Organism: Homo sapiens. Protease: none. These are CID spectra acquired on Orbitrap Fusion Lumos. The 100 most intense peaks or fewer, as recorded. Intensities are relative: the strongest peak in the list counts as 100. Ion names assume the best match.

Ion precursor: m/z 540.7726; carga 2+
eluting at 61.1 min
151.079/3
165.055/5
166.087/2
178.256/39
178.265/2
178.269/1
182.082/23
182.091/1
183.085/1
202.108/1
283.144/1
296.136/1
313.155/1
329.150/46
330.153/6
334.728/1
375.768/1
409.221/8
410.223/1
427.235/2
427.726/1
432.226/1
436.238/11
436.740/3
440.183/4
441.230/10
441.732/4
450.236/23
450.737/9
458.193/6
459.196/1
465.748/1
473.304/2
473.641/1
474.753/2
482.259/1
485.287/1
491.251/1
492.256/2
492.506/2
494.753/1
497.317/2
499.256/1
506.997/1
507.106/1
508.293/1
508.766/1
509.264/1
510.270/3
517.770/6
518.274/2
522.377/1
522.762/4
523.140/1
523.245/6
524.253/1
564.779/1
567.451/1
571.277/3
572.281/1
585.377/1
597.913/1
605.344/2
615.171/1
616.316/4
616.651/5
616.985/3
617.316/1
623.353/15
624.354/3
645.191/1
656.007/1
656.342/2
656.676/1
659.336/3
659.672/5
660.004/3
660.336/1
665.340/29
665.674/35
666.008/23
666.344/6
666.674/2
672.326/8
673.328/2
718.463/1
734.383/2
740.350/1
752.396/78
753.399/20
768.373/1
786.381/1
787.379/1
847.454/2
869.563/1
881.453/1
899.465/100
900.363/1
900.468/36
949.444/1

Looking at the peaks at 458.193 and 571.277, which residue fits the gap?
Observed 113.084, residue mass 113.084, matched to leucine or isoleucine (L/I).

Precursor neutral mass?
Take the m/z, subtract 1.00728, multiply what remains by 2, and you get 1079.531 Da.

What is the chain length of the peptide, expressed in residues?
Residues: 9.

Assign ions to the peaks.
y1 +Y 182.082, y2 +F 329.150, y3 +E 458.193, y4 +L 571.277, y5 +T 672.326, b3 +SHA 296.136, b4 +I 409.221, b5 +T 510.270, b6 +L 623.353, b7 +E 752.396, b8 +F 899.465, b8 2+ 450.236, y3-H2O 440.183, b5-H2O 492.256, b6-H2O 605.344, b7-H2O 734.383, b8-H2O 881.453, b8-H2O 2+ 441.230, TLEF internal 491.251, y1 isotope 183.085, y2 isotope 330.153, b4 isotope 410.223, b8-H2O 2+ isotope 441.732, b8 2+ isotope 450.737, y3 isotope 459.196, y4 isotope 572.281, b6 isotope 624.354, y5 isotope 673.328, b7 isotope 753.399, b8 isotope 900.468

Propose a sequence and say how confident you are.
1) SHAITLEFY (high, 99%)

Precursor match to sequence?
Calc. m/z 540.7717, error +1.7 ppm.